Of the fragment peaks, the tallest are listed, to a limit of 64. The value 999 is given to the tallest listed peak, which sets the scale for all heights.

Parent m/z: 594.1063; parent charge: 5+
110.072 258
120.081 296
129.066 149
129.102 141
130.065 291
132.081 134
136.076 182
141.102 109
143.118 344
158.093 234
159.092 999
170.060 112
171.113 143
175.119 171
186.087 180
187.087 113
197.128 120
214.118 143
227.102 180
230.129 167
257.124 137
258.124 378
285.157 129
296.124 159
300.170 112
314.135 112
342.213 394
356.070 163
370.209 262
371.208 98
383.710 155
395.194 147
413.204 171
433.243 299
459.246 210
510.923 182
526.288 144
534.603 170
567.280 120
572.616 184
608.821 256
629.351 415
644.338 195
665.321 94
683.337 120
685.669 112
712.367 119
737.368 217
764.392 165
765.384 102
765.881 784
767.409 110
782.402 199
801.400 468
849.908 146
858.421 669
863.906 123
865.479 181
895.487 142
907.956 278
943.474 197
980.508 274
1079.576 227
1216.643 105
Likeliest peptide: AGAGLPESVIWAVNAGGEAHVDVHGIHFR (near certain)
Modified residues: none
Mass error: +0.1 ppm
Bond coverage: 21 of 28
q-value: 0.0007
Protein match: Malectin (Mlec, Q6ZQI3)
Residues: 39-67
Peak labels:
W immonium	159.092
y14 2+	765.881
y16 2+	858.421
y15 2+	801.400
y5	629.351
a5	342.213
WA internal	258.124
GL-CO internal	143.118
y7 2+	433.243
F immonium	120.081
y17 2+	907.956
y8	980.508
b5	370.209
H immonium	110.072
y10 2+	608.821
y1-NH3	158.093
y9	1079.576
y13 2+	737.368
y3	459.246
b9	782.402
y18 2+	943.474
y11 2+	644.338
y16 3+	572.616
y14 3+	510.923
y7	865.479
NA internal	186.087
PE internal	227.102
PESV internal	413.204
y1	175.119
y15 3+	534.603
y3 2+	230.129
b9-H2O	764.392
PES-H2O internal	296.124
y6 2+	383.710
b2	129.066
y16-NH3 2+	849.908
PESVI internal	526.288
GL internal	171.113
VN internal	214.118
b10	895.487
b4	257.124
AVN internal	285.157
b8	683.337
PESVIW internal	712.367
IW internal	300.170
PES internal	314.135
y10	1216.643
IWA internal	371.208
b8-H2O	665.321

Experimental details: Derived from Mus musculus. Experimental condition: genotype: wild type; material: kidney; extract: integral membrane fraction (carbonate-extracted); time: adult. enzyme=trypsin.